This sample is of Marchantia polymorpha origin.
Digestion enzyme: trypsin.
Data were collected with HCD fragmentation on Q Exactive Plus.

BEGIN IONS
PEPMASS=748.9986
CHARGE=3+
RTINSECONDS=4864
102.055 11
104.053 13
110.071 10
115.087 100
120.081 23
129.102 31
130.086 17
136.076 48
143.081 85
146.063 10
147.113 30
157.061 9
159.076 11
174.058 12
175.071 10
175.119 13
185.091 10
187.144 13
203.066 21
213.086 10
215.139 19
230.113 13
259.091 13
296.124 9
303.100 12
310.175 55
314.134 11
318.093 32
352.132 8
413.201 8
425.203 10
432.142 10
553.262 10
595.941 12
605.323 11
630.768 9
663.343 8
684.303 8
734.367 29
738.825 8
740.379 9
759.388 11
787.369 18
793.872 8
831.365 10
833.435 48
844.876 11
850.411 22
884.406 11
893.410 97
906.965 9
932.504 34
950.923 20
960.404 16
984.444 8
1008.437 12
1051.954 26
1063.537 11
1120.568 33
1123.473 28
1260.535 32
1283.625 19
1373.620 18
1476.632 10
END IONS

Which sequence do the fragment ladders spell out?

Precursor m/z = 748.9986, charge = 3+, neutral mass = 2243.974 Da.

Stepping through the y ions from the C-terminus, beginning from water plus a proton (19.018):
y1 147.113: +128.095 = K
y2 310.175: +163.062 = Y
y3 425.203: +115.028 = D
y4 553.262: +128.059 = Q
y5 684.303: +131.041 = M
y6 831.365: +147.062 = F
y7 960.404: +129.039 = E
y8 1123.473: +163.069 = Y
y9 1260.535: +137.062 = H
y10 1373.620: +113.085 = L/I
Subtracting the last y ion from MH+: 871.36 = a stretch that the mass alone does not identify

The b-ion series, read from the N-terminus, with a start of 1.007 (one proton):
b2 143.081: +142.074 = tentatively A + A
b3 230.113: +87.032 = S

From b 230.113, y 1373.620 and the neutral mass: 642.26 = a stretch that the mass alone does not identify

Combined: [142.074]S[642.26]LHYEFMQDYK. These steps give only the mass of each gap. L stands for leucine or isoleucine, which have the same mass.

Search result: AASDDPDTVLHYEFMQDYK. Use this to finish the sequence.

Gap 142.074 -> AA (142.074)
Gap 642.26 -> DDPDTV (642.250)
The peptide's calculated mass is 2243.968 Da.

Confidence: 99%
Peaks accounted for:
m/z 147.113: y1
m/z 310.175: y2
m/z 425.203: y3
m/z 553.262: y4
m/z 684.303: y5
m/z 831.365: y6
m/z 960.404: y7
m/z 1123.473: y8
m/z 1260.535: y9
m/z 630.768: y9^2
m/z 1373.620: y10
m/z 787.369: y12^2
m/z 844.876: y13^2
m/z 893.410: y14^2
m/z 950.923: y15^2
m/z 1008.437: y16^2
m/z 1051.954: y17^2
m/z 143.081: b2
m/z 230.113: b3
m/z 129.102: y1-H2O
m/z 130.086: y1-NH3
m/z 884.406: y14-H2O^2
m/z 115.087: a2
m/z 159.076: int AS
m/z 175.071: int SD-CO
m/z 185.091: int DP-CO
m/z 203.066: int SD
m/z 213.086: int DP
m/z 296.124: int PDT-H2O
m/z 314.134: int PDT
m/z 318.093: int SDD
m/z 413.201: int PDTV
m/z 663.343: int PDTVLH
m/z 102.055: immonium E
m/z 104.053: immonium M
m/z 110.071: immonium H
m/z 120.081: immonium F
m/z 136.076: immonium Y